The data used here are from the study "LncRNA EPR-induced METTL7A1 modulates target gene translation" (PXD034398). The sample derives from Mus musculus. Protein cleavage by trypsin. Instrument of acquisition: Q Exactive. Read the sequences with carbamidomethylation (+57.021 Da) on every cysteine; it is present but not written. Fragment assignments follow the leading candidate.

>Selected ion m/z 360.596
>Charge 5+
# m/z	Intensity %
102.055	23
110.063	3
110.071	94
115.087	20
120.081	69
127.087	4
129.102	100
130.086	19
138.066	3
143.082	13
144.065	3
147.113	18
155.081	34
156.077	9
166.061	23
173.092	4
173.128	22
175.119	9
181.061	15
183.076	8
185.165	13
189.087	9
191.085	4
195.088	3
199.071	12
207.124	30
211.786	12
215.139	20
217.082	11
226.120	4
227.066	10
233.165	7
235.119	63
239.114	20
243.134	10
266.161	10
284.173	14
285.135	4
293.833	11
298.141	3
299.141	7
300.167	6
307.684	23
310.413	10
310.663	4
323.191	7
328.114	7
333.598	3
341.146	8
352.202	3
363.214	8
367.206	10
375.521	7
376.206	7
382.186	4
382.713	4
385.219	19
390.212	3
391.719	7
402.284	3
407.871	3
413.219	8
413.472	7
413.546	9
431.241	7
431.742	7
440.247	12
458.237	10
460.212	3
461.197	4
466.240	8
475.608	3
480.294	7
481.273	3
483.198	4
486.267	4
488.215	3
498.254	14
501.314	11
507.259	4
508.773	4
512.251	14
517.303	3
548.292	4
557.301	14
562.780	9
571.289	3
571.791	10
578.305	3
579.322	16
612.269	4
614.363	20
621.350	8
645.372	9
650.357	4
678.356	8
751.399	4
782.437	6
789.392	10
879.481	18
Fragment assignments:
immonium E 102.06
immonium H 110.07
immonium F 120.08
y1-H2O 129.10
y1-NH3 130.09
y1 147.11
a2 215.14
b2 243.13
y2-H2O 266.16
y2 284.17
y7+++ 293.83
y5++ 323.19
internal KPH 363.21
y3-H2O 367.21
internal PHF 382.19
y6-H2O++ 382.71
y3 385.22
y6++ 391.72
y7-H2O++ 431.24
y7-H2O++ isotope 431.74
y7++ 440.25
y4-H2O 480.29
y12+++ 481.27
y8++ 508.77
y9-H2O++ 548.29
y9++ 557.30
y10++ 621.35
y5 645.37
y6 782.44
y7 879.48
Putative peptide: LEDTVKPHPHFLTHK
How sure: 0.99
Could also be: n/a
Modifications: none; Elemental formula: C83H127N23O22; Monoisotopic mass: 1797.9526 Da; Explained intensity: 45%; Protein match: Unconventional myosin-Ic (Myo1c, Q9WTI7); Organism: Mus musculus